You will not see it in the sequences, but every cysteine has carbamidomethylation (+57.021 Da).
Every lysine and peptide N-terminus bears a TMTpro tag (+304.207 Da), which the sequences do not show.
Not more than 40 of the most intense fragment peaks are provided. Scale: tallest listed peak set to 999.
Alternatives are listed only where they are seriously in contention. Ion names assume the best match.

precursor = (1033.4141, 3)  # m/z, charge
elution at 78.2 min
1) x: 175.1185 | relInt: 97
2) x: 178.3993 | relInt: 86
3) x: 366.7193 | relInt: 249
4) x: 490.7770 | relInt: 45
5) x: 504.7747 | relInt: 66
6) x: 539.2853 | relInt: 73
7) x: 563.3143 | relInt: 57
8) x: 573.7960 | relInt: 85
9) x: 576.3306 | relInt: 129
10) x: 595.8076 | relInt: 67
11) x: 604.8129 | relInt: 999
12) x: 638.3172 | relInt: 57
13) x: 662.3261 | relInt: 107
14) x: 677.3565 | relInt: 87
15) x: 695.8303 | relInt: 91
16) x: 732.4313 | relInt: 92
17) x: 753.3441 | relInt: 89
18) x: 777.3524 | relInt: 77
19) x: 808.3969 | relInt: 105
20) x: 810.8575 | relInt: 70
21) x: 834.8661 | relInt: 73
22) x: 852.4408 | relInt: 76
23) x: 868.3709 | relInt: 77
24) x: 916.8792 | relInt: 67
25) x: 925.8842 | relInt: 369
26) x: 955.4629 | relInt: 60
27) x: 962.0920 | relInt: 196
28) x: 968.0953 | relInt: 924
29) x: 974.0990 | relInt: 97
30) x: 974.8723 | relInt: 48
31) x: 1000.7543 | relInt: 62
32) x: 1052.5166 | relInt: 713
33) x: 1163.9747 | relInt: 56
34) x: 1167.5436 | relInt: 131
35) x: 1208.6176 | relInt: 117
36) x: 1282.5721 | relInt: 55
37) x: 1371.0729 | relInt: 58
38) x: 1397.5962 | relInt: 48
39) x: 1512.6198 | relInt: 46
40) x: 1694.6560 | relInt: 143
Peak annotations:
y1+ 175.1185
y10+ 1208.6176
y10++ 604.8129
y11++ 662.3261
y13++ 777.3524
y14++ 834.8661
b3+ 576.3306
b5+ 852.4408
y10-H2O++ 595.8076
precursor-H3PO4+++ 1000.7543
Call: GVDFES[Phospho]S[Phospho]EDDDDDPFMNTSSLRR
Confidence: very likely
Mods: phosphorylation on S6 and phosphorylation on S7; Backbone bonds with an ion: 7 of 22; Protein match: Double-strand break repair protein MRE11 (MRE11, P49959); Location: 683-705; Organism: Homo sapiens; Residues the ladder does not order: G1-D3, F4-E5, S6-D9, P14-R22

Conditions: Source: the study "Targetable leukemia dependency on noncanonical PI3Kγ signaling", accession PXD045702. Organism: Homo sapiens. Urea lysis, reduction/alkylation, LysC/trypsin digestion, TMTpro-18plex labelling, Fe-NTA phosphopeptide enrichment (mini-phos), StageTip desalting; nanoLC on Accucore C18 column, Orbitrap Fusion Lumos with FAIMSpro, high-resolution MS2. enzyme=trypsin. Spectra were recorded on Orbitrap Fusion Lumos using HCD fragmentation.